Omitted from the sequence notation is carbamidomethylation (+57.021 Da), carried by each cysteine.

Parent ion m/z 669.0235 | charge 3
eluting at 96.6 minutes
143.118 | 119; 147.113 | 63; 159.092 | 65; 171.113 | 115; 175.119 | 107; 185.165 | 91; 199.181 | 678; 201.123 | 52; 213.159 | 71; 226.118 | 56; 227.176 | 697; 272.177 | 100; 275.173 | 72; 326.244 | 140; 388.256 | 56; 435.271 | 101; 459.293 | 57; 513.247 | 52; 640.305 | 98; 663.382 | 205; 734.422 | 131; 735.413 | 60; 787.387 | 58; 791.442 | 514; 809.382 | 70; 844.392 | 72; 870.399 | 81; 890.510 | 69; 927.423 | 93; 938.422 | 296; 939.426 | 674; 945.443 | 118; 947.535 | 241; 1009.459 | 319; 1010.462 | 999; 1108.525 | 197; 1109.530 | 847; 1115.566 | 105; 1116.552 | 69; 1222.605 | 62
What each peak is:
- 147.113: y1
- 275.173: y3
- 388.256: y4
- 459.293: y5
- 663.382: y7
- 734.422: y8
- 791.442: y9
- 890.510: y10
- 947.535: y11
- 640.305: b6
- 787.387: b7
- 844.392: b8
- 945.443: b9
- 1115.566: b11
- 201.123: y2-NH3
- 927.423: b9-H2O
- 272.177: a2
- 226.118: int PGA
- 159.092: immonium W
Likeliest peptide: WLDPGAFGTLGVGAGFALGAK [confident, 99%]
PTMs: none
Molecular formula: C95H141N23O25
Calculated monoisotopic mass: 2004.0469 Da
Precursor error: +0.9 ppm
Matched intensity: 28%
Cleavages seen: 13 of 20
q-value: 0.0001
From protein: 2-hydroxyacyl-CoA lyase 2 (ILVBL, A1L0T0)
Taxon: Homo sapiens
Precursor neutral mass: 2004.049 Da
Order not fixed by the main ion series: W1-A6, G15-F16, G19-A20

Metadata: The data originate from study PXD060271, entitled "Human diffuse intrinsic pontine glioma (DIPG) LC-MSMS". The sample was prepared from Homo sapiens. Proteins were subjected to digestion with trypsin. Precursors were fragmented using HCD; instrument: Q Exactive HF.